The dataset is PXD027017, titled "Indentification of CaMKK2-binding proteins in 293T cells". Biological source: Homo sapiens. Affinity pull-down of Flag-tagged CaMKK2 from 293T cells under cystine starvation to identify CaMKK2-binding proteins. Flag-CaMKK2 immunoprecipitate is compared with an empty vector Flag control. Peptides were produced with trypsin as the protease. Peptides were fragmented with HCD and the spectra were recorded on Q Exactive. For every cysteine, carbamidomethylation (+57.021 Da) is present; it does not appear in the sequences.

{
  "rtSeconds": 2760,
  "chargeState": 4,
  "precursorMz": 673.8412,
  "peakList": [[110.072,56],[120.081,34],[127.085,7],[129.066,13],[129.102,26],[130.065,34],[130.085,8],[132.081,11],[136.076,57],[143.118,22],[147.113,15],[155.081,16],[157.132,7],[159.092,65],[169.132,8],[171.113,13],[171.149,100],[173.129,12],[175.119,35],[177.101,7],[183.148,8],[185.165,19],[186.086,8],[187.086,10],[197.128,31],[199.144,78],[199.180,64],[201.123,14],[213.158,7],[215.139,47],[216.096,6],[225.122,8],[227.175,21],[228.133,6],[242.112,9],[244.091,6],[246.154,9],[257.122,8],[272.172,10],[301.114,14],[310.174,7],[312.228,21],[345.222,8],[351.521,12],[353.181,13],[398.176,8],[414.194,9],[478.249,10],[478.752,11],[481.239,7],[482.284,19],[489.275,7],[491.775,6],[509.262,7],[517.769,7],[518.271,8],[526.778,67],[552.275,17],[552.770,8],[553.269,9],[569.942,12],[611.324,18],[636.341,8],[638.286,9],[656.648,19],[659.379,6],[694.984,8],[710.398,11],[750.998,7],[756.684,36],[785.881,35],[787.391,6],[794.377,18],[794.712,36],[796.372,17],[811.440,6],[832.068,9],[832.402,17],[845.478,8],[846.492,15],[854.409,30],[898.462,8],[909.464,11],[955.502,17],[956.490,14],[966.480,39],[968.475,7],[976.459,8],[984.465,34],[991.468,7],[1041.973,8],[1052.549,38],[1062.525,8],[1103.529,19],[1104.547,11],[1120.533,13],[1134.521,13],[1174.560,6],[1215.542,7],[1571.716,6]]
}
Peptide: VVILGQDPYHGPNQAHGLCFSVQR 0.99
Bond coverage: 15 of 23 | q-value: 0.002 | Species: Homo sapiens | Measured neutral mass: 2691.336 Da | Order taken from the database: G5-Q6, P8-Y9, G11-Q14, S21-Q23
Labelled peaks: immonium H 110.072, immonium F 120.081, int. GP-CO 127.085, immonium Y 136.076, int. LG-CO 143.118, int. GP 155.081, int. LG 171.113, a2 171.149, y1 175.119, int. VI-CO 185.165, int. GQ 186.086, b2 199.144, int. IL-CO 199.180, int. VI 213.158, int. QD-CO 216.096, int. IL 227.175, int. VQ 228.133, int. QD 244.091, int. GQD 301.114, b3 312.228, int. LGQD 414.194, y4 489.275, y9(2+) 552.275, y15(3+) 569.942, y5 636.341, y17(3+) 656.648, y18(3+) 694.984, y20(3+) 756.684, y14(2+) 785.881, y21(3+) 794.377, y21(3+) 13C 794.712, y6 796.372, y22(3+) 832.068, y22(3+) 13C 832.402, y15(2+) 854.409, y7 909.464, y8 966.480, y17(2+) 984.465, y18(2+) 1041.973, y9 1103.529, y20(2+) 1134.521, y10 1174.560